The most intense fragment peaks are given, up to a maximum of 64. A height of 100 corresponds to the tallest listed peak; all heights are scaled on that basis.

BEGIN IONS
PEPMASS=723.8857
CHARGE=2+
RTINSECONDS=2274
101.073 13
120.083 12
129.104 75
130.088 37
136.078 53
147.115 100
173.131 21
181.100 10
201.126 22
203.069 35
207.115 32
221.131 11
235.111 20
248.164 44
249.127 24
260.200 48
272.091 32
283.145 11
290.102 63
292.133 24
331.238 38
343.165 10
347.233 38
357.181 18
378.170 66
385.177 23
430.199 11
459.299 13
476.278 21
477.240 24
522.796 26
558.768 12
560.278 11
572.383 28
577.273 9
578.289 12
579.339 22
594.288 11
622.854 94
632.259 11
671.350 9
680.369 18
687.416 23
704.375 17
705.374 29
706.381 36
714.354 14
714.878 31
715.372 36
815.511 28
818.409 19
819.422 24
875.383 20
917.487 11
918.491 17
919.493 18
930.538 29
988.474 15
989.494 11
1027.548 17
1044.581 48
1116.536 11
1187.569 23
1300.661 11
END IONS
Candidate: SDSLNDKDLQALK [0.99]
Mods: none
Precursor mass error: +14.3 ppm
Intensity explained: 63%
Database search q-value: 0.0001
Observed mass: 1445.757 Da
Order taken from the database: none
Peaks accounted for:
147.115 → y1
260.200 → y2
331.238 → y3
459.299 → y4
572.383 → y5
687.416 → y6
815.511 → y7
930.538 → y8
1044.581 → y9
522.796 → y9^2
579.339 → y10^2
622.854 → y11^2
680.369 → y12^2
203.069 → b2
290.102 → b3
632.259 → b6
875.383 → b8
988.474 → b9
1116.536 → b10
558.768 → b10^2
1187.569 → b11
594.288 → b11^2
1300.661 → b12
129.104 → y1-H2O
130.088 → y1-NH3
1027.548 → y9-NH3
272.091 → b3-H2O
385.177 → b4-H2O
714.878 → prec-H2O^2
715.372 → prec-NH3^2
173.131 → int(SL-CO)
201.126 → int(SL)
343.165 → int(LND)
357.181 → int(DLQ)
430.199 → int(DSLN)
101.073 → imm(Q)

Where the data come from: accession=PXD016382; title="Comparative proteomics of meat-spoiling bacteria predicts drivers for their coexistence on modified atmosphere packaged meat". Recorded for this sample: material: bacterial cells; medium: meat simulation medium; time: exponential growth phase. Protein cleavage by trypsin. Data were collected with HCD fragmentation on Q Exactive HF-X.